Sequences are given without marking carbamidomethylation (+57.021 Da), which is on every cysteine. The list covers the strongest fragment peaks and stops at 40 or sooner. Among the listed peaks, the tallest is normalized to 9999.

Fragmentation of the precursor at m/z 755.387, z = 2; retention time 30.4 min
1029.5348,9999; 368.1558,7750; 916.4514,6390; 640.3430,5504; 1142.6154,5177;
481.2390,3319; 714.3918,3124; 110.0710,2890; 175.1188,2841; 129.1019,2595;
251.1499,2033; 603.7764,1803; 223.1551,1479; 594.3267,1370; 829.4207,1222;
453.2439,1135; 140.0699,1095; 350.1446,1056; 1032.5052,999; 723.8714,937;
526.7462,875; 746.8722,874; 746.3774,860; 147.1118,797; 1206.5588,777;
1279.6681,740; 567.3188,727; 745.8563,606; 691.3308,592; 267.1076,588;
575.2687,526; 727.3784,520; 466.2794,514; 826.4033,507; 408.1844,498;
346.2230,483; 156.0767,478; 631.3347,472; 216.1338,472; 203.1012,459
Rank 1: TEHLLSDFTYKR
Estimated confidence: 99%
Not ruled out: nothing close
Molecular formula: C68H104N18O21; Cleavages seen: 9 of 11; Neutral mass: 1508.759 Da
Annotated peaks: [(110.0710, "immonium H"), (175.1188, "y1"), (203.1012, "a2"), (223.1551, "internal HL-CO"), (251.1499, "internal HL"), (267.1076, "internal EH"), (350.1446, "b3-H2O"), (368.1558, "b3"), (453.2439, "a4"), (466.2794, "y3"), (481.2390, "b4"), (567.3188, "y4"), (594.3267, "b5"), (631.3347, "y10-H2O++"), (640.3430, "y10++"), (714.3918, "y5"), (746.3774, "p-H2O++"), (746.8722, "p-NH3++"), (829.4207, "y6"), (916.4514, "y7"), (1029.5348, "y8"), (1142.6154, "y9"), (1279.6681, "y10")]

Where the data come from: Experimental condition: run type: standard. The fragments were produced by HCD. Source: synthetic peptides.